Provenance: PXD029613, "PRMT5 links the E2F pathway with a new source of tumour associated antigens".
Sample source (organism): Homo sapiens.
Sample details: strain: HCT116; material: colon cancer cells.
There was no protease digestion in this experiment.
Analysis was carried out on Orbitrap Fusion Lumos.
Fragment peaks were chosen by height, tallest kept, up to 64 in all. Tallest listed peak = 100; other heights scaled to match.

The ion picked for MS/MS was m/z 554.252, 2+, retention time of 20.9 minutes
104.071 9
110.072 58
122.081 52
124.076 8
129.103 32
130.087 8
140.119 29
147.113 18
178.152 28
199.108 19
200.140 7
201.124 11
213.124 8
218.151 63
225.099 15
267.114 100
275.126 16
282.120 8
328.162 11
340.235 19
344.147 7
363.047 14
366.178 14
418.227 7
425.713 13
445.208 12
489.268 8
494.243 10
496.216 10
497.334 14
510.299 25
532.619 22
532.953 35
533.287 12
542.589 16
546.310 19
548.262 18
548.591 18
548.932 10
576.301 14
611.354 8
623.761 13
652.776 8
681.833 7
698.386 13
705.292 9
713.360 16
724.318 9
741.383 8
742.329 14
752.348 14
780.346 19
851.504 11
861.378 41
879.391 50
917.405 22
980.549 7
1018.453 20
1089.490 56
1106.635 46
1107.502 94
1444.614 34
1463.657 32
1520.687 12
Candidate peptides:
1) VEHYNHHTA	0.99
PTMs: none; Chemical formula: C48H66N16O15; Calculated mass: 1106.4894 Da; Matched intensity: 27%; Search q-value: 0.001; Protein's organism: Homo sapiens; Precursor neutral mass: 1106.489 Da; Order not shown by the fragments: V1-E2, Y4-H6
Annotated peaks: y3 at 328.16, y6 at 742.33, y7 at 879.39, b3 at 366.18, b6 at 780.35, b7 at 917.41, b8 at 1018.45, y6-H2O at 724.32, y7-H2O at 861.38, a2 at 201.12, a6 at 752.35, precursor at 1107.50, imm H at 110.07